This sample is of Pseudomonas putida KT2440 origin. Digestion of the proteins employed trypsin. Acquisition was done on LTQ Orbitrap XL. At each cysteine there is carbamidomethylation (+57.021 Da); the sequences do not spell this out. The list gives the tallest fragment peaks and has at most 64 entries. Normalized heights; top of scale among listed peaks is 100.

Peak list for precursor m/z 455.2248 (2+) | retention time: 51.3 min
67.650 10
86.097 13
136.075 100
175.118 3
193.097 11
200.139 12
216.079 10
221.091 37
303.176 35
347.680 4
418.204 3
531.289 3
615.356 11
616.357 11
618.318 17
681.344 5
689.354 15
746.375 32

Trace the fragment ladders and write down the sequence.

The neutral mass calculated from the precursor m/z 455.2248 and charge 2+ is 908.435 Da.

y series, C-terminal end first, starting from the mass of water plus a proton (19.018):
y1 175.118: +156.100 = R
y2 303.176: +128.058 = Q
y3 418.204: +115.028 = D
y4 531.289: +113.085 = L/I
y5 618.318: +87.029 = S
y6 689.354: +71.036 = A
y7 746.375: +57.021 = G
From the end of the y ladder to the whole peptide (MH+): 163.07 = Y

Peptide match YGASLDQR; calc. mass 908.435 Da. The mass differences alone cannot distinguish L from I.

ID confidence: very high
Peak assignments: 175.118 is y(1); 303.176 is y(2); 418.204 is y(3); 531.289 is y(4); 618.318 is y(5); 689.354 is y(6); 746.375 is y(7); 221.091 is b(2); 193.097 is a(2); 86.097 is L/I immonium; 136.075 is Y immonium